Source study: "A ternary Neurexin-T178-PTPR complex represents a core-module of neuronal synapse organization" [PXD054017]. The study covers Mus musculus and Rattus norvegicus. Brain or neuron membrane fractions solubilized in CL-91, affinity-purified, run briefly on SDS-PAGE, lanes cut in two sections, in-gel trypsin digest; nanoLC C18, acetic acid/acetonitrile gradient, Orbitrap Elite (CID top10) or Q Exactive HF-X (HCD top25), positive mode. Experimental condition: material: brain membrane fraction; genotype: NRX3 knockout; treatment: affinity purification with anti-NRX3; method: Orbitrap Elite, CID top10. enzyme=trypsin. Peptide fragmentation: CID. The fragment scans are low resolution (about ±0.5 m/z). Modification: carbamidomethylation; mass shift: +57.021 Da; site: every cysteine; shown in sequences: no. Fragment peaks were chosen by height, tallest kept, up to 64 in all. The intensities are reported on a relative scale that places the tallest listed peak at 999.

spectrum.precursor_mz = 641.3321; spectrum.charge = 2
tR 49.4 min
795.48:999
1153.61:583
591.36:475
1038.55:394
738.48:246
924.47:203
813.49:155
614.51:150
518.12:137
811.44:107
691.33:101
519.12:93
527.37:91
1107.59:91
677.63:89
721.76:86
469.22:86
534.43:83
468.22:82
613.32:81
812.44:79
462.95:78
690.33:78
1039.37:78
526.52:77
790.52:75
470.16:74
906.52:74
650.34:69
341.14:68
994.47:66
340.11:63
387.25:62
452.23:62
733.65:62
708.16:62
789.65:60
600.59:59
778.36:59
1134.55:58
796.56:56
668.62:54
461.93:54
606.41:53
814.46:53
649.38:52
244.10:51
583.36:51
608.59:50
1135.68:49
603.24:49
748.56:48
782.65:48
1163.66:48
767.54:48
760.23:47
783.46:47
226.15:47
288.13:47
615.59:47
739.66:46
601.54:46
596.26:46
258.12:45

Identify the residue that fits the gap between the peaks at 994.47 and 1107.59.
A residue mass of 113.08, that of leucine or isoleucine (L/I), matches the observed gap of 113.12.

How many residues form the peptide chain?
It has 11 residues.

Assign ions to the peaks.
y2 (288.13), y3 (387.25), y4 (534.43), y5 (591.36), y6 (738.48), y7 (795.48), y8 (924.47), y9 (1038.55), y10 (1153.61), b2 (244.10), b6 (691.33), b9 (994.47), b10 (1107.59), y7-NH3 (778.36), y8-H2O (906.52), b2-H2O (226.15), b3-H2O (340.11), b3-NH3 (341.14), b4-H2O (469.22), b5-NH3 (527.37), y6 isotope (739.66), y7 isotope (796.56), y9 isotope (1039.37)

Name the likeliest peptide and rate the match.
KDNEGFGFVLR 99%

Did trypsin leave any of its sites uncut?
The count is 1, after K1.